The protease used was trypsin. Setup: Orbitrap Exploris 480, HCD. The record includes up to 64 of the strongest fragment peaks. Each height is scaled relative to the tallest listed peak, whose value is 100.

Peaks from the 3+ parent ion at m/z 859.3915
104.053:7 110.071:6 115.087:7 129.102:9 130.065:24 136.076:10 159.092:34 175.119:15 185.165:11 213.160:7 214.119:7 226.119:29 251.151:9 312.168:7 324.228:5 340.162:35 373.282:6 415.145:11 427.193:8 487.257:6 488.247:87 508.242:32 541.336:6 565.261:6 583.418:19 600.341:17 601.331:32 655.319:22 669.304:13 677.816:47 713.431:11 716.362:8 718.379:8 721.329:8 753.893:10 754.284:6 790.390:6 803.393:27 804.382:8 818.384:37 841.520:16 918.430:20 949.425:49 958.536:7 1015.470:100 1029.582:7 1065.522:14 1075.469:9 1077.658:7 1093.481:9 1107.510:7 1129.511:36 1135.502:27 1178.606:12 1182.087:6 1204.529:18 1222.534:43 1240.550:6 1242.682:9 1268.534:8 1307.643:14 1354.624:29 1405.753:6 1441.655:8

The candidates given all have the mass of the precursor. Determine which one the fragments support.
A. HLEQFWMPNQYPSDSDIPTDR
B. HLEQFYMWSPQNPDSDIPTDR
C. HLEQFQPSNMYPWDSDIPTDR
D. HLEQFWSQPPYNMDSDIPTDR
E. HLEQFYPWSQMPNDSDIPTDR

Candidate B: HLEQFYMWSPQNPDSDIPTDR. In terms of matched b and y ions, the counts are 10 for A, 19 for B, 10 for C, 10 for D and 13 for E.

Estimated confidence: 0.99
Matched peaks:
104.05 imm. M
110.07 imm. H
136.08 imm. Y
159.09 imm. W
175.12 y1
226.12 int. PQ
251.15 b2
340.16 int. PQN
415.15 int. PDSD
427.19 int. SPQN
488.25 y4
565.26 y10 2+
601.33 y5
655.32 b5
669.30 y12-NH3 2+
677.82 y12 2+
716.36 y6
721.33 y13 2+
790.39 a6
803.39 y7
818.38 b6
949.43 b7
1015.47 y9
1093.48 b18 2+
1107.51 a8
1129.51 y10
1135.50 b8
1204.53 b9-H2O
1222.53 b9
1240.55 y11-NH3
1354.62 y12
1441.66 y13